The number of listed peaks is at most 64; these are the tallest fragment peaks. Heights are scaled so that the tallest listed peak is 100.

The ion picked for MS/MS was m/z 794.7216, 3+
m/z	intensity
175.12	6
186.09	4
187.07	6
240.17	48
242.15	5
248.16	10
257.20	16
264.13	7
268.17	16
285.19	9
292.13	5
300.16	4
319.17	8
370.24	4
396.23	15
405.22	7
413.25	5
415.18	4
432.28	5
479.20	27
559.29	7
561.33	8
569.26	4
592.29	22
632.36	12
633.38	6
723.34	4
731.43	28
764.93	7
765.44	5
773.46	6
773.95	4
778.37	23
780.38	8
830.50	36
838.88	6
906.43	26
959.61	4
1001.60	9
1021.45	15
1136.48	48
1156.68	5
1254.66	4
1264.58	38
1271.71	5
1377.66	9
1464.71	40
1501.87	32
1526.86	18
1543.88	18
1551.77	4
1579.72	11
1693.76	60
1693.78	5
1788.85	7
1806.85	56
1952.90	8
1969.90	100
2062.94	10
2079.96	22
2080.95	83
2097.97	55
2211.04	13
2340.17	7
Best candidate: K[+43.0058]LQYINDSLKDDQWIC[+57.0215]GSR 80%; or [+43.0058]-KLQYINDSLKDDQWIC[+57.0215]GSR 10%
Protein: Glutathione transferase GstA (gstA, A0A7H8UI24); Residues: 132-150; Protein's organism: Enterobacter cloacae
Identified fragments (first sequence): y(1)+ at 175.12 | int LQ at 242.15 | a(2)+ at 257.20 | int QY-CO at 264.13 | b(2)-NH3+ at 268.17 | b(2)+ at 285.19 | int QY at 292.13 | y(3)+ at 319.17 | b(3)-NH3+ at 396.23 | int LQY at 405.22 | b(3)+ at 413.25 | y(4)+ at 479.20 | b(4)-NH3+ at 559.29 | y(5)+ at 592.29 | y(6)+ at 778.37 | y(14)-NH3++ at 838.88 | y(7)+ at 906.43 | y(8)+ at 1021.45 | y(9)+ at 1136.48 | y(10)+ at 1264.58 | y(11)+ at 1377.66 | y(12)+ at 1464.71 | y(13)+ at 1579.72 | y(14)+ at 1693.76 | y(15)-H2O+ at 1788.85 | y(15)+ at 1806.85 | y(16)-NH3+ at 1952.90 | y(16)+ at 1969.90 | y(17)-H2O+ at 2079.96 | y(17)-NH3+ at 2080.95 | y(17)+ at 2097.97 | y(18)+ at 2211.04

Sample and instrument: Organism(s): Enterobacter cloacae. Conditions of this sample: strain: ATCC 23355; material: cell lysate; extract: streptavidin enrichment of click-labelled proteins. The enzyme used for digestion was trypsin. Which instrument? Q Exactive Plus. Peaks come from MaxQuant's processed lists, in which most multiply charged fragments are given as 1+.